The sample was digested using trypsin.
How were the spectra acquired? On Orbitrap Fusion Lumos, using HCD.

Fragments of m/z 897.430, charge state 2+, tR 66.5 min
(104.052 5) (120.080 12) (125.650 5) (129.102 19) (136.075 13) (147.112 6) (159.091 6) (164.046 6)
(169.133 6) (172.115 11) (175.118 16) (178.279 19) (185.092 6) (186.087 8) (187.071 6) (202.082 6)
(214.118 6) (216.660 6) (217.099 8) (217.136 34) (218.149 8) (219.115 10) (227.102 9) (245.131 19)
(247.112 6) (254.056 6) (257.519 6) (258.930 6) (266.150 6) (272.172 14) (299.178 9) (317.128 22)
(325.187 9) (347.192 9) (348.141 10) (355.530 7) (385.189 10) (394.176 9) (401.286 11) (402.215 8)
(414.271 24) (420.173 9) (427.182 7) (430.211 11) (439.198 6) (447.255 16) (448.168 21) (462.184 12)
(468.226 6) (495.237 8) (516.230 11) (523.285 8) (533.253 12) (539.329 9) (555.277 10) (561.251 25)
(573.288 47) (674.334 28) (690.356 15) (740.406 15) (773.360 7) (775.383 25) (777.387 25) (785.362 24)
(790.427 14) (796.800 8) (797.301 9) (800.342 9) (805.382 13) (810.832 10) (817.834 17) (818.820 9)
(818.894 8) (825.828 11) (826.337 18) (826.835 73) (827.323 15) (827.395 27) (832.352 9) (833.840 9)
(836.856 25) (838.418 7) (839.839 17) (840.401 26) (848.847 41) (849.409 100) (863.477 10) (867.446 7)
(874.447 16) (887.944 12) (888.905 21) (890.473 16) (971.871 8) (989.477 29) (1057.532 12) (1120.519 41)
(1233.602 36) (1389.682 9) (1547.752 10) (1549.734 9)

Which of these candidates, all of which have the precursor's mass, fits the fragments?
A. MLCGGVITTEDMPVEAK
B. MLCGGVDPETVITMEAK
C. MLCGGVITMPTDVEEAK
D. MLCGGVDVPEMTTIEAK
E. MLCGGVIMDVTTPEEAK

E, MLCGGVIMDVTTPEEAK. Ion types: b and y; matched: 13 for A, 10 for B, 13 for C, 10 for D and 18 for E.

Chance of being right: 0.99
Fragment annotation:
ion	m/z
imm M	104.052
y1-18	129.102
y1	147.112
int. GGV	214.118
a2	217.136
y2	218.149
b2	245.131
int. CGGV	317.128
y3	347.192
b3	348.141
int. PEEA	427.182
b5	462.184
y9^2	495.237
a6	533.253
y5-18	555.277
b6	561.251
y5	573.288
b7	674.334
y7	775.383
b8	805.382
y8	874.447
precursor-17^2	888.905
y9	989.477
b11	1120.519
y11	1233.602
y13	1389.682
y15	1549.734